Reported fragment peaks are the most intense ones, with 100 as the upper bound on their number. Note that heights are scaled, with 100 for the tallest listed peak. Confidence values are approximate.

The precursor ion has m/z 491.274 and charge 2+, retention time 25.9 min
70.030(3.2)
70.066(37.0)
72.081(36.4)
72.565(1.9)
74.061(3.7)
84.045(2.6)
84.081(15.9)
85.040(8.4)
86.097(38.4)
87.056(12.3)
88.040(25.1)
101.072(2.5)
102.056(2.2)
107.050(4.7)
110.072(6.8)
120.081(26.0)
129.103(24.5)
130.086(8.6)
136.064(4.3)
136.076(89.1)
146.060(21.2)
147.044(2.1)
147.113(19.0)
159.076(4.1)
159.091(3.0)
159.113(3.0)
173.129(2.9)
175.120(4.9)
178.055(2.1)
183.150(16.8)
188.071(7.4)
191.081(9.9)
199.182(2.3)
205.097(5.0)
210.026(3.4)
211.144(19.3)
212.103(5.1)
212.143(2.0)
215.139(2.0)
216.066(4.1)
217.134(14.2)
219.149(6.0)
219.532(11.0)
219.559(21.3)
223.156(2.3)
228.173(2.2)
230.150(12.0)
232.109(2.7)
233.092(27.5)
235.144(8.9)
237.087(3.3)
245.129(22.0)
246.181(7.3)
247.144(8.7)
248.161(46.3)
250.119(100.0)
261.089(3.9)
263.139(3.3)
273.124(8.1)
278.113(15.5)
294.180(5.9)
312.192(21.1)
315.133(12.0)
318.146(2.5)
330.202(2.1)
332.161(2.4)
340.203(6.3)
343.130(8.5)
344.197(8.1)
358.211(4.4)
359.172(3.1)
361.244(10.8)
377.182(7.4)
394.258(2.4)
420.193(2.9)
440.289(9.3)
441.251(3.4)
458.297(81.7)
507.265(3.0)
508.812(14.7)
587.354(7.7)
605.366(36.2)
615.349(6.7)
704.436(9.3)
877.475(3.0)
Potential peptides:
* NYVFPLTK: 99%
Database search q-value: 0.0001; Source protein: F-box protein DAS1 (DAS1, P47005); Location: 44-51; Observed mass: 980.533 Da; Residues whose order the peaks leave open: N1-Y2
Fragment assignments: imm(P) 70.07 | imm(V) 72.08 | imm(T) 74.06 | imm(K-NH3) 84.08 | imm(L/I) 86.10 | a1 87.06 | imm(F) 120.08 | y1-H2O 129.10 | y1-NH3 130.09 | imm(Y) 136.08 | y1 147.11 | int(PL-CO) 183.15 | int(PL) 211.14 | int(LT) 215.14 | int(FP-CO) 217.13 | int(VF-CO) 219.15 | y2-H2O 230.15 | int(YV-CO) 235.14 | int(FP) 245.13 | int(VF) 247.14 | y2 248.16 | a2 250.12 | b2-NH3 261.09 | int(YV) 263.14 | b2 278.11 | y5-H2O++ 294.18 | int(PLT) 312.19 | int(VFP) 344.20 | int(FPL) 358.21 | b3-H2O 359.17 | y3 361.24 | b3 377.18 | y4-H2O 440.29 | y4 458.30 | y5-H2O 587.35 | y5 605.37 | y6 704.44

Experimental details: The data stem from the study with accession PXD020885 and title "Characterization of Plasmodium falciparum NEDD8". Taxonomy: Saccharomyces cerevisiae. Sample details: strain: BY4741; material: anti-HA immunoprecipitate of cell lysate; genotype: rub1 deletion expressing HA-tagged P. falciparum NEDD8; treatment: anti-HA immunoprecipitation; medium: YPD; extract: in-gel tryptic digest. The enzyme used for digestion was trypsin. Instrument: Q Exactive HF (fragmentation by HCD).